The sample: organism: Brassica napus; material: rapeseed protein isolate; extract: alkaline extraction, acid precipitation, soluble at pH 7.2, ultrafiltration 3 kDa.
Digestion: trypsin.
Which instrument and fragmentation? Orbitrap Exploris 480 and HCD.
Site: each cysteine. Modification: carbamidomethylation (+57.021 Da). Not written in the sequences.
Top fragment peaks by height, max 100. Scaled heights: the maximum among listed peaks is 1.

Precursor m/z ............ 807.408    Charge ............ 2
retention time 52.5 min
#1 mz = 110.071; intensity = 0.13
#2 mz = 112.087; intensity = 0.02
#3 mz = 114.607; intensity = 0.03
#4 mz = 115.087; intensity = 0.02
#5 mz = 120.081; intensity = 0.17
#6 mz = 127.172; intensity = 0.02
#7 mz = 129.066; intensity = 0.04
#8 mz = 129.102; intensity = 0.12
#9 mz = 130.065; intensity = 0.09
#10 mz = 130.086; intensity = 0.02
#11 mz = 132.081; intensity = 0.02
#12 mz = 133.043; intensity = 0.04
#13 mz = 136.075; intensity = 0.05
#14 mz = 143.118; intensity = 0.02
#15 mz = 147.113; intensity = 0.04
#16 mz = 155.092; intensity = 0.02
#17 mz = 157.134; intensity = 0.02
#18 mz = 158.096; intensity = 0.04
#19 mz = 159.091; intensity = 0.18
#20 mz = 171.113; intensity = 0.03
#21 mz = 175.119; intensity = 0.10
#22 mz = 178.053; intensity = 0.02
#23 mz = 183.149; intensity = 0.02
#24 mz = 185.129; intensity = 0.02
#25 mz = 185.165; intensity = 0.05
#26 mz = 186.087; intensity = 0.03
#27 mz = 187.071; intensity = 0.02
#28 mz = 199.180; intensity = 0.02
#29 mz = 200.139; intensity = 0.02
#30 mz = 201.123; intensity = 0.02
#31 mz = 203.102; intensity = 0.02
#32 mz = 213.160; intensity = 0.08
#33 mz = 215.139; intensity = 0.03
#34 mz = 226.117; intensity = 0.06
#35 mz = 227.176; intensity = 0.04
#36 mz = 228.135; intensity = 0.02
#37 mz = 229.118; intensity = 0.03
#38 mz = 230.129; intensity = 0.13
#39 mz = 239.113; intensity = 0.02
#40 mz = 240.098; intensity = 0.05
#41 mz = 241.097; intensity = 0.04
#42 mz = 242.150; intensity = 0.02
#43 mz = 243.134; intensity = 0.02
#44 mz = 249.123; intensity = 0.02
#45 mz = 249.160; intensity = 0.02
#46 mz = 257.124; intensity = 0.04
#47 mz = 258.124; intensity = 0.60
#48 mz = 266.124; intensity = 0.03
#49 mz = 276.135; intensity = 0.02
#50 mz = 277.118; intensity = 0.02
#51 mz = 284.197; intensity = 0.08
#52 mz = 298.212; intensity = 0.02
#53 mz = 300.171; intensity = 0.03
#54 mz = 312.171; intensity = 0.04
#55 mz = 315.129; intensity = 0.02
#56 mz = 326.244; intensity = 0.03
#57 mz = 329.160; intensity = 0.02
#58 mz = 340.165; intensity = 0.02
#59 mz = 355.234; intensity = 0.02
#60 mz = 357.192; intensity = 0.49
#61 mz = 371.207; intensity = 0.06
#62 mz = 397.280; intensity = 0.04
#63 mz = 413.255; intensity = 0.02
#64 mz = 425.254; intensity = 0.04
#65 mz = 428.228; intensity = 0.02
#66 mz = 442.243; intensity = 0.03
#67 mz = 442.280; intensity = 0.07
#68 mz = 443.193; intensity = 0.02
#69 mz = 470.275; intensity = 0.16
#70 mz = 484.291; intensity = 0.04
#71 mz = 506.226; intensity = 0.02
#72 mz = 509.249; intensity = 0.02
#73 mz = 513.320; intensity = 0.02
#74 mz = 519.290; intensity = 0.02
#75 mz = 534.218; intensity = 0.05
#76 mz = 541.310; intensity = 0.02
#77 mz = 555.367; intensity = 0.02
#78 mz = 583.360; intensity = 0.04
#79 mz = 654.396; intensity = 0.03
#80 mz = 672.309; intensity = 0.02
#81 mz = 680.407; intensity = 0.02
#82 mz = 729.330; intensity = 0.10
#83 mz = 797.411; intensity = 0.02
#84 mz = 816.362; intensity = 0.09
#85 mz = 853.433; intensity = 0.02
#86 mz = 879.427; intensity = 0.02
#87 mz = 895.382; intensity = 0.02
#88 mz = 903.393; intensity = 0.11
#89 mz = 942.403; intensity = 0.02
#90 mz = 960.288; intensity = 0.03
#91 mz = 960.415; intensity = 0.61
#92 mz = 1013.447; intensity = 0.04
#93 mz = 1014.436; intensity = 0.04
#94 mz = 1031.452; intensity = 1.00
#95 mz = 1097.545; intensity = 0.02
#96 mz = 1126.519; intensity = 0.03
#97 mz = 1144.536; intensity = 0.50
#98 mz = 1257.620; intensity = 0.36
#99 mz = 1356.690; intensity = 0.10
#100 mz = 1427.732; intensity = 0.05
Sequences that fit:
#1 WAVLIAGSSGYGNYR: 99%
Modifications: none
Explained intensity: 73%
Bonds covered: 12 of 14
Observed mass: 1612.801 Da
Fragment assignments:
- 112.09: Imm-R-NH3
- 129.07: int. AG
- 136.08: Imm-Y
- 143.12: int. AV-CO
- 157.13: int. IA-CO
- 159.09: Imm-W
- 171.11: int. AV
- 175.12: y1
- 185.13: int. IA
- 185.17: int. VL-CO
- 199.18: int. LI-CO
- 213.16: int. VL
- 227.18: int. LI
- 230.13: a2
- 242.15: int. IAG
- 258.12: b2
- 284.20: int. AVL
- 298.21: int. LIA
- 326.24: int. VLI
- 355.23: int. LIAG
- 357.19: b3
- 397.28: int. AVLI
- 442.28: a4
- 443.19: y8-H2O++
- 470.28: b4
- 509.25: y4
- 555.37: a5
- 583.36: b5
- 654.40: b6
- 672.31: y5
- 729.33: y6
- 816.36: y7
- 903.39: y8
- 942.40: y9-H2O
- 960.42: y9
- 1013.45: y10-H2O
- 1031.45: y10
- 1126.52: y11-H2O
- 1144.54: y11
- 1257.62: y12
- 1356.69: y13
- 1427.73: y14